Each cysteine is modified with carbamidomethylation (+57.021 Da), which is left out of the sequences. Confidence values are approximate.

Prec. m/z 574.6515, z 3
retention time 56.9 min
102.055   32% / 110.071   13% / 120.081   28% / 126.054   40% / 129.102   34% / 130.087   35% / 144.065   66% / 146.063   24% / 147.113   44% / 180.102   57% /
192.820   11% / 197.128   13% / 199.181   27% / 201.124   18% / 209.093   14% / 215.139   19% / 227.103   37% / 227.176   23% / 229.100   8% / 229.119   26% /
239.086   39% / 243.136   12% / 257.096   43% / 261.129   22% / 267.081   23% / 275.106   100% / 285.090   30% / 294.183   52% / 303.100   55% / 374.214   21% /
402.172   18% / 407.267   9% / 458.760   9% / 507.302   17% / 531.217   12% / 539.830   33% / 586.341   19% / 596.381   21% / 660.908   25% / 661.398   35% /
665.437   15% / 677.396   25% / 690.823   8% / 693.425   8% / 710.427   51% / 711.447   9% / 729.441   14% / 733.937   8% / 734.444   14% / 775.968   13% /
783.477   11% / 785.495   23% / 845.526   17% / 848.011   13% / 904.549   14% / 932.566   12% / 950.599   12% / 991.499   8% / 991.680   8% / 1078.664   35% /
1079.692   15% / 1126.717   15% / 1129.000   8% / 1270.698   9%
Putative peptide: [+42.0106]-EMVELPLRHPALFK
Posterior probability: 99%
PTMs: acetylation on the N-terminus
Chemical formula: C80H128N20O20S
Monoisotopic mass: 1720.9334 Da
Error: -0.5 ppm
Matched intensity: 44%
Bond coverage: 7 of 13
From protein: Transitional endoplasmic reticulum ATPase (VCP, P55072)
Taxon: Homo sapiens
Neutral mass: 1720.933 Da
Ion assignments: 102.055: imm. E | 110.071: imm. H | 120.081: imm. F | 129.102: y1-H2O | 130.087: y1-NH3 | 144.065: a1 | 147.113: y1 | 275.106: a2 | 285.090: b2-H2O | 294.183: y2 | 303.100: b2 | 402.172: b3 | 407.267: y3 | 531.217: b4 | 539.830: y9++ | 596.381: y10++ | 710.427: y12++ | 1078.664: y9

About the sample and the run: The origin of the sample is Homo sapiens. For digestion, trypsin was used. The fragmentation method was HCD.